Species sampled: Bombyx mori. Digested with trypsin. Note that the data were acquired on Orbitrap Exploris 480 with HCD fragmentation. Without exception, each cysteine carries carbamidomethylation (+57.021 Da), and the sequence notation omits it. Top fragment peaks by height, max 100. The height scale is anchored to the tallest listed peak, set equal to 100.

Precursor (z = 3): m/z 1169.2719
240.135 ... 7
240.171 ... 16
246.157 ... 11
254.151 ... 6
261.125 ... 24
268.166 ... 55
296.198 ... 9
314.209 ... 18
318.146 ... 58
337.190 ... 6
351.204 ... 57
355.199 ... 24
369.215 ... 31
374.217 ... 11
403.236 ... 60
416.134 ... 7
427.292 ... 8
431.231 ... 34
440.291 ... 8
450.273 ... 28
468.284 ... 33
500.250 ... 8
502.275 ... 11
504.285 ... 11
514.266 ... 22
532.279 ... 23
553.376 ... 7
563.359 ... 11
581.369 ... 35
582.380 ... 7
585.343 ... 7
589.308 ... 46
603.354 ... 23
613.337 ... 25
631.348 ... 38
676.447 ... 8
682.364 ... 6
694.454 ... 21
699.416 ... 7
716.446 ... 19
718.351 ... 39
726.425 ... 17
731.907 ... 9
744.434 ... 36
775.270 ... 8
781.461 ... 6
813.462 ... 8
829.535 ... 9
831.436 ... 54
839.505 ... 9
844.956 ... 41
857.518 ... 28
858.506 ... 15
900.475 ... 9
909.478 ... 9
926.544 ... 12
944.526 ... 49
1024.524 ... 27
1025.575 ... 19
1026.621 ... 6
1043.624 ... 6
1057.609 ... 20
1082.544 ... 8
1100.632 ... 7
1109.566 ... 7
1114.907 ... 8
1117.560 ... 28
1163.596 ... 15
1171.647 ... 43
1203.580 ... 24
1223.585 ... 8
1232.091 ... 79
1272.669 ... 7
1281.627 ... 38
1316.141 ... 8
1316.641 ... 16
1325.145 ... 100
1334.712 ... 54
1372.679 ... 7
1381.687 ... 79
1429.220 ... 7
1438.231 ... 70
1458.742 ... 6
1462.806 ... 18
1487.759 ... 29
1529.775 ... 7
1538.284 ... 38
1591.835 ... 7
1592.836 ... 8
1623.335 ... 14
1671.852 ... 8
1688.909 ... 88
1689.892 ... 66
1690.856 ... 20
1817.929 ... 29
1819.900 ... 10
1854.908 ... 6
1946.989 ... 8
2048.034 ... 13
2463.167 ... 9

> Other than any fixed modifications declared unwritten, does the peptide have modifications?
No, nothing to report.

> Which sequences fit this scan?
YPGLTVLLSVGGDADTEEPEKYNLLLESQQAR
Confidence: 90%

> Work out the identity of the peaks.
246.157 y2 +AR
374.217 y3 +Q
502.275 y4 +Q
589.308 y5 +S
718.351 y6 +E
831.436 y7 +L
944.526 y8 +L
1057.609 y9 +L
1171.647 y10 +N
1334.712 y11 +Y
1462.806 y12 +K
731.907 y12(2+)
1688.909 y14 +PE
844.956 y14(2+)
909.478 y15(2+) +E
1946.989 y16 +E
2048.034 y17 +T
1024.524 y17(2+)
1117.560 y19(2+) +AD
1203.580 y21(2+) +GD
2463.167 y22 +G
1232.091 y22(2+)
1325.145 y24(2+) +SV
1381.687 y25(2+) +L
1438.231 y26(2+) +L
1487.759 y27(2+) +V
1538.284 y28(2+) +T
1623.335 y30(2+) +GL
1671.852 y31(2+) +P
1114.907 y31(3+)
261.125 b2 +YP
318.146 b3 +G
431.231 b4 +L
532.279 b5 +T
631.348 b6 +V
744.434 b7 +L
857.518 b8 +L
1043.624 b10 +SV
1100.632 b11 +G
1458.742 b15
900.475 y15-18(2+)
1223.585 y22-17(2+)
1316.141 y24-18(2+)
1372.679 y25-18(2+)
1429.220 y26-18(2+)
1529.775 y28-17(2+)
514.266 b5-18
613.337 b6-18
726.425 b7-18
839.505 b8-18
926.544 b9-18
403.236 a4
504.285 a5
603.354 a6
1163.596 p-17(3+)
268.166 internal PGL
296.198 internal LTV-18
314.209 internal LTV
337.190 internal PEK-18
355.199 internal PEK
369.215 internal PGLT
427.292 internal LTVL
468.284 internal PGLTV
581.369 internal PGLTVL
1316.641 y24-18(2+) 13C